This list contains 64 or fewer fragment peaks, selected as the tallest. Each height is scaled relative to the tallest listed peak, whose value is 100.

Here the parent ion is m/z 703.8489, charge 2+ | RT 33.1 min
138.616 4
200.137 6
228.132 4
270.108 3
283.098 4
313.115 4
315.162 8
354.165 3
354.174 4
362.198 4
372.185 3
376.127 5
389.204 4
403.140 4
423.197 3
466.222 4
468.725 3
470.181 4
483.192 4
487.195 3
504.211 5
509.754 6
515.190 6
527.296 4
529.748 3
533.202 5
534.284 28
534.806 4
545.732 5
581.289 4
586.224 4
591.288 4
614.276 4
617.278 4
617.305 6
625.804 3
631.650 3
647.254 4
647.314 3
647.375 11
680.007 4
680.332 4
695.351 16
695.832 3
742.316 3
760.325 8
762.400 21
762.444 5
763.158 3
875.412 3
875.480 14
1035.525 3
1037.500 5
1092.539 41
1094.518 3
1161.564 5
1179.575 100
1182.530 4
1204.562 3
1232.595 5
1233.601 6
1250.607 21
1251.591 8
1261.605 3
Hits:
1. (+57.02)-VASGC(+57.02)LDINSSVK (prob. 70%)
Neutral mass: 1405.683 Da
Fragment matches: [(200.137, "a2"), (228.132, "b2"), (315.162, "b3"), (354.174, "b4-H2O"), (372.185, "b4"), (376.127, "int ASGC(+57.02)"), (509.754, "y9-NH3(2+)"), (534.284, "y5"), (581.289, "y11-H2O(2+)"), (625.804, "y12(2+)"), (647.375, "y6"), (695.351, "prec-NH3(2+)"), (742.316, "b7-H2O"), (760.325, "b7"), (762.400, "y7"), (875.480, "y8"), (1035.525, "y9"), (1092.539, "y10"), (1161.564, "y11-H2O"), (1179.575, "y11"), (1232.595, "y12-H2O"), (1233.601, "y12-NH3"), (1250.607, "y12")]

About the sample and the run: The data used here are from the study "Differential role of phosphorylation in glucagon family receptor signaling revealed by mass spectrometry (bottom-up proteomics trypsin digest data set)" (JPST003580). In terms of species, the sample is from Homo sapiens. The study asks which C-terminal tail residues of glucagon-family class B1 GPCRs (GCGR, GIPR, GLP-1R) become phosphorylated after agonist stimulation. In this bottom-up dataset, HEK293-derived cells transiently expressing FLAG-tagged GCGR or GIPR were stimulated for 10 min with 1 µM native peptide agonist or DMSO vehicle. In a further GCGR experiment, cells were treated with a biotinylated agonist or antagonist and the receptor was enriched on streptavidin. Receptors were immunoprecipitated or enriched and digested with trypsin for phosphopeptide quantification. Recorded for this sample: strain: FreeStyle 293-F; material: cells; treatment: GIP (1-42); dose: 1 µM; time: 10 min. enzyme=trypsin.